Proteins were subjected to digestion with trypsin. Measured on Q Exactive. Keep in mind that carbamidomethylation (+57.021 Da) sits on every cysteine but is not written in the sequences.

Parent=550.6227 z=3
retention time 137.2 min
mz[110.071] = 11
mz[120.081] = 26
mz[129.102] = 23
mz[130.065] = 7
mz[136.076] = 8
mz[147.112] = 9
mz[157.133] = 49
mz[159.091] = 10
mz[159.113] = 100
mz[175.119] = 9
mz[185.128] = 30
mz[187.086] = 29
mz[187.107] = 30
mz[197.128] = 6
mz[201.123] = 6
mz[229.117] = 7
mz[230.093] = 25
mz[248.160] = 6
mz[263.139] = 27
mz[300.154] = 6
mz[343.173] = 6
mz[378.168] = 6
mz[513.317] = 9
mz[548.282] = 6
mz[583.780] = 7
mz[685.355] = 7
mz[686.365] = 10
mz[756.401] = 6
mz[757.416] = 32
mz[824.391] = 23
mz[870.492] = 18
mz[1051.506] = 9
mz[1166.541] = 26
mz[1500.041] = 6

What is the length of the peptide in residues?
15 residues long.

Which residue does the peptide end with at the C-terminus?
Lysine, K.

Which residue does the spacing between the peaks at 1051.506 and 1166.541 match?
Taking the difference yields 115.035, in agreement with aspartate (D), residue mass 115.027.

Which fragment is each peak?
110.07 -> imm H, 120.08 -> imm F, 129.10 -> y1-H2O, 136.08 -> imm Y, 147.11 -> y1, 157.13 -> internal-IA-CO, 159.11 -> a2, 185.13 -> internal-IA, 187.11 -> b2, 201.12 -> internal-ID-CO, 229.12 -> internal-ID, 248.16 -> y2, 300.15 -> internal-AID, 548.28 -> y4, 583.78 -> y10²⁺, 824.39 -> y6, 1051.51 -> y9, 1166.54 -> y10

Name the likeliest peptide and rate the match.
SVIAIDGGLFEHYTK
Est. probability: 99%

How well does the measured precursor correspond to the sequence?
The error is +0.1 ppm, given a calculated m/z of 550.6226.